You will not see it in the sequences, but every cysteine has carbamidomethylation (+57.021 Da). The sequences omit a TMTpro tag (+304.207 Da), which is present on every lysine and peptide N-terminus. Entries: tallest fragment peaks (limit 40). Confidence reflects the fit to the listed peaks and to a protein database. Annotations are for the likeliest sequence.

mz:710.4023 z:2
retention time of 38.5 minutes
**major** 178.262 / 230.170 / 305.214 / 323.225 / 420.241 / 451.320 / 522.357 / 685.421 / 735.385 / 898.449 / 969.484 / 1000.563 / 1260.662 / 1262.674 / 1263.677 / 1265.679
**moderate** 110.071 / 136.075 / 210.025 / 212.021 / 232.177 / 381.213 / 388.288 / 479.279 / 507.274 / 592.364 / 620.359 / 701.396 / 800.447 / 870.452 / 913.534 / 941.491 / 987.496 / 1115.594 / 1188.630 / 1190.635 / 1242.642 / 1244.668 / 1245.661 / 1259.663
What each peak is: y1 at 451.320; y2 at 522.357; y3 at 685.421; y4 at 800.447; y5 at 913.534; y6 at 1000.563; b1 at 420.241; b2 at 507.274; b3 at 620.359; b4 at 735.385; b5 at 898.449; b6 at 969.484; a2 at 479.279; a3 at 592.364; a5 at 870.452; a6 at 941.491; p-H2O^2 at 701.396; imm. Y at 136.075; intact tag at 305.214
Possible peptides:
  DSLDYAK: 0.99
Calculated mass: 1418.7902 Da | Bond coverage: 6 of 6 | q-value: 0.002 | Observed mass: 1418.790 Da | Specificity: one end was not made by the enzyme | Stretches of unproven order: none

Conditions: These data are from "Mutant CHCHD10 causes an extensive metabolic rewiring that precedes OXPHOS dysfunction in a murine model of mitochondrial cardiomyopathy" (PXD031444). The sample under study is from Mus musculus. Experimental condition: material: heart. Protease for the digest: trypsin. Run on Orbitrap Fusion Lumos, fragmented with HCD.